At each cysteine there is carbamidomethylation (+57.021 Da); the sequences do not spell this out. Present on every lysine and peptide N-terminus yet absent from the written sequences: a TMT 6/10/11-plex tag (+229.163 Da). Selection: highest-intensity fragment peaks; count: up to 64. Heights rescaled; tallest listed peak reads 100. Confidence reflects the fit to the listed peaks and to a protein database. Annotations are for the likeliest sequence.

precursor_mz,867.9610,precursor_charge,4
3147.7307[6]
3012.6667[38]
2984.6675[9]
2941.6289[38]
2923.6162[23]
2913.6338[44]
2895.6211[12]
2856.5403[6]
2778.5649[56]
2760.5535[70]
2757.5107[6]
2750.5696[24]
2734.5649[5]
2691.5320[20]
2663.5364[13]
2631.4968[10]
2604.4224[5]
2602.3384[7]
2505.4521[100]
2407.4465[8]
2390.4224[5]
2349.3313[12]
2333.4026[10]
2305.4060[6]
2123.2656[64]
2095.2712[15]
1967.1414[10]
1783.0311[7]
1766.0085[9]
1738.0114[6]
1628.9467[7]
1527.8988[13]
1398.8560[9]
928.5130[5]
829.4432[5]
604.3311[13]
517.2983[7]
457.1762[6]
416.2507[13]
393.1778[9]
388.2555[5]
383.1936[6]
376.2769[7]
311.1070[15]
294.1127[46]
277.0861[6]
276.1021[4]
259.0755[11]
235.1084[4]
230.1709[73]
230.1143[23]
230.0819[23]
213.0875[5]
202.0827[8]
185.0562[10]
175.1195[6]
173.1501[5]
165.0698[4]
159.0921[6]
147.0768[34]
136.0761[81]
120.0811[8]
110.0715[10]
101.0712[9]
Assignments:
- 147.0768: y1 +Q
- 294.1127: y2 +M(ox)
- 457.1762: y3 +Y
- 416.2507: b1 +W
- 517.2983: b2 +T
- 604.3311: b3 +S
- 829.4432: b5 +PQ
- 928.5130: b6 +V
- 1398.8560: b8 +IK
- 1527.8988: b9 +E
- 1628.9467: b10 +T
- 1766.0085: b11 +H
- 2123.2656: b12 +K
- 2333.4026: b14 +PL
- 2390.4224: b15 +G
- 2505.4521: b16 +D
- 2691.5320: b17 +W
- 2778.5649: b18 +S
- 2941.6289: b19 +Y
- 3012.6667: b20 +A
- 230.1143: y2-64
- 276.1021: y2-18
- 277.0861: y2-17
- 393.1778: y3-64
- 2760.5535: b18-18
- 2923.6162: b19-18
- 388.2555: a1
- 1738.0114: a11
- 2095.2712: a12
- 2305.4060: a14
- 2663.5364: a17
- 2750.5696: a18
- 2913.6338: a19
- 2984.6675: a20
- 235.1084: int. YA
- 311.1070: int. YM(ox)
- 383.1936: int. PLGD
- 101.0712: Imm-Q
- 110.0715: Imm-H
- 136.0761: Imm-Y
- 159.0921: Imm-W
- 230.1709: tag ion
Proposed peptides:
  WTSPQVIKETHKPLGDWSYAYM(ox)Q (prob. 99%)
Formula: C152[13C]12H245N34[15N]3O43S | Monoisotopic mass: 3467.8156 Da | Mass error: -0.2 ppm | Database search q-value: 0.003 | From protein: Delta-1-pyrroline-5-carboxylate dehydrogenase, mitochondrial (ALDH4A1, P30038) | Position in protein: 541-563 | Taxon: Homo sapiens

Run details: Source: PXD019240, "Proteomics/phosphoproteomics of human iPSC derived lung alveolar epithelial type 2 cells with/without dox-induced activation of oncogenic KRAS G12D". Taxonomy: Homo sapiens. Experimental condition: strain: iPSC line with NKX2-1 GFP and SFTPC tdTomato reporters; material: iPSC-derived alveolar epithelial type 2 cells; genotype: doxycycline-inducible KRAS G12D in AAVS1; extract: whole proteome; tmt mix: doxycycline vs vehicle. enzyme=trypsin. These spectra were measured on Q Exactive HF-X. Fragments with a clear isotope pattern were recalculated as singly charged ions.